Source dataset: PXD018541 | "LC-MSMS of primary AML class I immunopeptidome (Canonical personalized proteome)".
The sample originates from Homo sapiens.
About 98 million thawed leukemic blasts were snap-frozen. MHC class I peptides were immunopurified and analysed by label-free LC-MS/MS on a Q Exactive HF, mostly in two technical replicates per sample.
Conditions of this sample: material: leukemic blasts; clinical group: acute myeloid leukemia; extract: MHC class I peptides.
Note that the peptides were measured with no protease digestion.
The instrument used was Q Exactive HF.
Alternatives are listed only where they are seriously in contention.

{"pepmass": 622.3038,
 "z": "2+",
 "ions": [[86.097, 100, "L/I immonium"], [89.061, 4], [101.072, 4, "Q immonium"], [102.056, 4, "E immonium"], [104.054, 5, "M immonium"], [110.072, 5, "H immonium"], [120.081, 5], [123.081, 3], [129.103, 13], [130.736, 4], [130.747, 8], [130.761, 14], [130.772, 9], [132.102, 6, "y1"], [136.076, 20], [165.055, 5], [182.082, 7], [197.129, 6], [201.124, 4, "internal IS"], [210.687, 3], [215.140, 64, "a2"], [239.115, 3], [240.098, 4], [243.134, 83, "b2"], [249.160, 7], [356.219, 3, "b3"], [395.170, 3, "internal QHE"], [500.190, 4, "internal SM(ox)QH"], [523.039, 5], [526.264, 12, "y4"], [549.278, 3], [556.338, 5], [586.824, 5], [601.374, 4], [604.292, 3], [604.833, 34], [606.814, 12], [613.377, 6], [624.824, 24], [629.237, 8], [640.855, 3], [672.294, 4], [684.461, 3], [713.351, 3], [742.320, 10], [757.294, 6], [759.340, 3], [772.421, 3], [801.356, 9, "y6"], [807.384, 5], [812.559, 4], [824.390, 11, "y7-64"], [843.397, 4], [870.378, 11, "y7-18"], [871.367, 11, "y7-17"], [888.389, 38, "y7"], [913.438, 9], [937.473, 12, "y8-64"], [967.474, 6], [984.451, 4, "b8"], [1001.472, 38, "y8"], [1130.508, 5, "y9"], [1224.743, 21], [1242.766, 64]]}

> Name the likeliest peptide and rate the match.
IEISM(ox)QHEQL - 99%

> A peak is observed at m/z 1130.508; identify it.
The identity of the m/z 1130.508 peak is y9: the last 9 residues (EISMQHEQL), charge 1+.

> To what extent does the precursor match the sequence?
The mass error is +1.3 ppm, as the calculated m/z is 622.3030.

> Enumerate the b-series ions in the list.
b2, b3 and b8.